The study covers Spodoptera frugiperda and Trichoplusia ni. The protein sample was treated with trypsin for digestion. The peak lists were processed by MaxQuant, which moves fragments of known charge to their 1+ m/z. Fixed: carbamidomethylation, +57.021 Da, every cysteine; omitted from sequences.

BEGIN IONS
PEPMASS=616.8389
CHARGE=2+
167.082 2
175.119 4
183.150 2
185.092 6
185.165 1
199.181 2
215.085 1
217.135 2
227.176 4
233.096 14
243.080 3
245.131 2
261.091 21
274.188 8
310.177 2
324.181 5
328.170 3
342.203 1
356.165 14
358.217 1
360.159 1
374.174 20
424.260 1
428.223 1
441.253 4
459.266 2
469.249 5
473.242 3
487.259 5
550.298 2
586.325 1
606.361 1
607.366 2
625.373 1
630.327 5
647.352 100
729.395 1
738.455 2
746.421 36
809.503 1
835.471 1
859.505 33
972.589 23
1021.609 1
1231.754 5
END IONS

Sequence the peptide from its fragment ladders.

Neutral precursor mass: 1231.663 Da, from m/z 616.8389 at charge 2+.

The y ions, taken from the C-terminus, build up from water plus a proton (19.018):
y1 175.119: +156.101 = R
y2 274.188: +99.069 = V
y4 550.298: +276.110 = a mass that would fit E + F
y5 647.352: +97.054 = P
y6 746.421: +99.069 = V
y7 859.505: +113.084 = L/I
y8 972.589: +113.084 = L/I
From the last y ion to the whole peptide (MH+): 260.08 = a mass that would fit E + M

b ladder, read from the N-terminal end, beginning with a proton (1.007):
b2 261.091: +260.084 = a mass that would fit E + M
b3 374.174: +113.083 = L/I
b4 487.259: +113.085 = L/I
b5 586.325: +99.066 = V

Putting the steps together: [260.084 Da]LLVP[276.110 Da]VR. This is not a full sequence. Each L may be isoleucine.

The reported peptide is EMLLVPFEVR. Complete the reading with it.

260.084: EM, 260.083 by calculation
276.110: FE, 276.111 by calculation
Its calculated mass is 1231.663 Da, and the precursor gives 1231.663.

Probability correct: 99%
Peaks accounted for:
175.12 y1
274.19 y2
550.30 y4
647.35 y5
324.18 y5++
746.42 y6
859.51 y7
972.59 y8
261.09 b2
374.17 b3
487.26 b4
586.33 b5
630.33 y5-NH3
729.40 y6-NH3
243.08 b2-H2O
356.17 b3-H2O
469.25 b4-H2O
233.10 a2
459.27 a4
199.18 internal LL-CO
217.14 internal ML-CO
227.18 internal LL
245.13 internal ML
358.22 internal MLL
473.24 internal VPFE